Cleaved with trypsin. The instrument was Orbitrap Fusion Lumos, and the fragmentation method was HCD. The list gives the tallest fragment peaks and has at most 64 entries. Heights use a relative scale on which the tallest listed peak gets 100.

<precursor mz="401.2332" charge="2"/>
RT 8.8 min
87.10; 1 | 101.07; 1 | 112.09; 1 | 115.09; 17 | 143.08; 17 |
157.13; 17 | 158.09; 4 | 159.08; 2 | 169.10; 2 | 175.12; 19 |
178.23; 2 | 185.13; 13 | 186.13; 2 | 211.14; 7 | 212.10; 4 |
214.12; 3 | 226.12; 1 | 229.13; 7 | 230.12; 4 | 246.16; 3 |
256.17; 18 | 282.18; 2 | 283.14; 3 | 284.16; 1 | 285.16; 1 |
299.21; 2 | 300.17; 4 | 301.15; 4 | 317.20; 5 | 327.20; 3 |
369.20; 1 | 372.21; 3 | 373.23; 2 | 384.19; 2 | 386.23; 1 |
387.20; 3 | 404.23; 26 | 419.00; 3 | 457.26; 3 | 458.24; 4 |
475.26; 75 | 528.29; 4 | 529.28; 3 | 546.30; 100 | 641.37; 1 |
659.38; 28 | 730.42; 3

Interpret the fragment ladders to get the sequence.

Taking the precursor at m/z 401.2332 with its charge of 2+, we get a neutral mass of 800.452 Da.

Take water plus a proton (19.018) as the start and read the y series from the C-terminus:
y1 175.12: +156.10 = R
y2 246.16: +71.04 = A
y3 317.20: +71.04 = A
y4 404.23: +87.03 = S
y5 475.26: +71.03 = A
y6 546.30: +71.04 = A
y7 659.38: +113.08 = L/I
y8 730.42: +71.04 = A
Difference between MH+ and the last y ion: 71.04 = A

The b ladder begins at 1.007 (a proton) and is read from the N-terminus:
b2 143.08: +142.07 = a gap consistent with A + A
b3 256.17: +113.09 = L/I
b4 327.20: +71.03 = A

The match is AALAASAAR (calculated mass 800.450 Da). Note that the steps do not separate L from I.

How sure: secure
Fragment matches:
175.12  y1
246.16  y2
317.20  y3
404.23  y4
475.26  y5
546.30  y6
659.38  y7
730.42  y8
143.08  b2
256.17  b3
327.20  b4
158.09  y1-17
229.13  y2-17
300.17  y3-17
387.20  y4-17
457.26  y5-18
528.29  y6-18
529.28  y6-17
641.37  y7-18
115.09  a2
299.21  a4
157.13  internal-AL-28
159.08  internal-AS
185.13  internal-AL
212.10  internal-AAS-18
230.12  internal-AAS
301.15  internal-AASA
112.09  imm(R-17)